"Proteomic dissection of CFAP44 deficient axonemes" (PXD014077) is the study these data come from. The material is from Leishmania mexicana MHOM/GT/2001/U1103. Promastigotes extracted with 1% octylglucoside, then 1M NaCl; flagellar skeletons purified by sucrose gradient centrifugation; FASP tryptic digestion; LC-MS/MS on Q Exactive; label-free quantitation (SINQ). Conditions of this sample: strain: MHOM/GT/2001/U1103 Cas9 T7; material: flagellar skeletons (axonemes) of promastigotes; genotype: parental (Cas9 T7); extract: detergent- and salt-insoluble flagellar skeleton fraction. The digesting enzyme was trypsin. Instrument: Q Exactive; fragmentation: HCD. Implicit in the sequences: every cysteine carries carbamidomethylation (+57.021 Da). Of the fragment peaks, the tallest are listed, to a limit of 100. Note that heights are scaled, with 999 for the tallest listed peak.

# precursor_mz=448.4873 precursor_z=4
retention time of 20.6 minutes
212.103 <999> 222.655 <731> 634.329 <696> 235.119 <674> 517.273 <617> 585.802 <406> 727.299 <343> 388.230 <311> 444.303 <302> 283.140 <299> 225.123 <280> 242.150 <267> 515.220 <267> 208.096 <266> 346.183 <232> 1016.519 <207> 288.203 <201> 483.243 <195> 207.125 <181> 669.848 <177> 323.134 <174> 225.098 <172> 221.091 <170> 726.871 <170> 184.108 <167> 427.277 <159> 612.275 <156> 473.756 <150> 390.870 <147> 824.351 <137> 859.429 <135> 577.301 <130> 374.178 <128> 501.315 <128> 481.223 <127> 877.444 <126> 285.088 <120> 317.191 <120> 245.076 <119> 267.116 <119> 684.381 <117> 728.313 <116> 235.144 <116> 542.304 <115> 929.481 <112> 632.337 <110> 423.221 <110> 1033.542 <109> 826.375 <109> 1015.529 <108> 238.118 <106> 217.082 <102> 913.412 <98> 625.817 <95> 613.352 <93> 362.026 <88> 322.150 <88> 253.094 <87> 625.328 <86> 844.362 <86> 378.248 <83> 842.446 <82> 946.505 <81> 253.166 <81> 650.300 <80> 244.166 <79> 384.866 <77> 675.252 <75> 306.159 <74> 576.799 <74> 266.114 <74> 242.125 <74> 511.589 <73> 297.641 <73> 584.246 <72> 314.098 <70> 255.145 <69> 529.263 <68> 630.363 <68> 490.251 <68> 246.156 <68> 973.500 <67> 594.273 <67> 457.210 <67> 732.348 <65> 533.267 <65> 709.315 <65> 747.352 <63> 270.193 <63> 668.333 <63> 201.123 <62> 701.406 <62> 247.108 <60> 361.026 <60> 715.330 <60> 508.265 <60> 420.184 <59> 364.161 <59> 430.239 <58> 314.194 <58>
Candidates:
#1 LQPNAPHSSSAAADLRR, probability 99%
Mods: none; Formula: C74H123N27O25; Explained intensity: 40%; Cleavages seen: 11 of 16; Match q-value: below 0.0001; Species: Leishmania mexicana
Peaks accounted for: 222.66 is y3^2; 634.33 is y12^2; 517.27 is y10^2; 585.80 is y11^2; 444.30 is y3; 283.14 is int PNA; 225.12 is b2-17; 242.15 is b2; 1016.52 is y10-17; 669.85 is y13^2; 726.87 is y14^2; 427.28 is y3-17; 473.76 is y9^2; 390.87 is y11^3; 684.38 is y6-17; 542.30 is y4-17; 929.48 is y9-17; 423.22 is b8^2; 1033.54 is y10; 1015.53 is y10-18; 625.82 is y12-17^2; 322.15 is int PHS; 625.33 is y12-18^2; 842.45 is y8-17; 946.51 is y9; 306.16 is int APH; 576.80 is y11-18^2; 630.36 is y5; 701.41 is y6; 508.27 is y10-18^2; 430.24 is y8^2; 314.19 is y2-17
Looks chimeric with: WDESVDEHGNR, charge 3, m/z 448.53; its peaks: 346.18 is y3; 483.24 is y4; 826.38 is y7; 913.41 is y8